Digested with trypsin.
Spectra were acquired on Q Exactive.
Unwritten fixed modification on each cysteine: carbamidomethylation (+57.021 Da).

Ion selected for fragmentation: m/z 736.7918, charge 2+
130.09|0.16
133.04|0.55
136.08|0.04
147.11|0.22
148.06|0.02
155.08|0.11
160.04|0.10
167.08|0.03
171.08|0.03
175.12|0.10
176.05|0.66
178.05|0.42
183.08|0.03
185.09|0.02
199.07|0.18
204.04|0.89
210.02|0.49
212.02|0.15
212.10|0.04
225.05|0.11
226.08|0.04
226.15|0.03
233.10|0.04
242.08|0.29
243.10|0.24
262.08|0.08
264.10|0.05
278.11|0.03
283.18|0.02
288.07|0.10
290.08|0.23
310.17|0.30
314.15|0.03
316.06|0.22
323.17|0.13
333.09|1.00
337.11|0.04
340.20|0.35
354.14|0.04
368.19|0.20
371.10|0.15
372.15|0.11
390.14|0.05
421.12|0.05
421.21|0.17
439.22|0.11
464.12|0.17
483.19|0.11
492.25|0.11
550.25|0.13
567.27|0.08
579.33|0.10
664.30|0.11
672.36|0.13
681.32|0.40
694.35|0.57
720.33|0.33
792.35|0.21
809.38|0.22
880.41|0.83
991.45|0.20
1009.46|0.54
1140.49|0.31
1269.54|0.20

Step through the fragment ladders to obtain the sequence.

Taking the precursor at m/z 736.7918 with its charge of 2+, we get a neutral mass of 1471.569 Da.

y ladder, read from the C-terminal end, beginning with water plus a proton (19.018):
y1 147.11: +128.09 = K
y2 310.17: +163.06 = Y
y3 439.22: +129.05 = E
y4 567.27: +128.05 = Q
y5 681.32: +114.05 = N
y6 809.38: +128.06 = Q
y7 880.41: +71.03 = A
y8 1009.46: +129.05 = E
y9 1140.49: +131.03 = M
y10 1269.54: +129.05 = E
From: last y ion; to: whole peptide (MH+); difference: 203.04 = C(+57.02) with the terminal +43.01

b ladder, starting at 1.007 for a proton, read from the N-terminus:
b1 204.04: +203.03 = C(+57.02) with the terminal +43.01
b2 333.09: +129.05 = E
b3 464.12: +131.03 = M

Peptide matched to the spectrum: [Carbamyl]-CEMEAQNQEYK, computed mass 1471.571 Da.

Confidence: 0.90
Ions assigned: 333.09: b2, 204.04: b1, 880.41: y7, 176.05: a1, 133.04: imm. C(cam), 1009.46: y8, 681.32: y5, 1140.49: y9, 310.17: y2, 809.38: y6, 147.11: y1, 792.35: y6-NH3, 991.45: y8-H2O, 1269.54: y10, 464.12: b3, 421.21: y3-H2O, 130.09: y1-NH3, 550.25: y4-NH3, 664.30: y5-NH3, 372.15: int NQE, 439.22: y3, 567.27: y4, 390.14: int EME, 354.14: int NQE-H2O, 136.08: imm. Y, 314.15: int AQN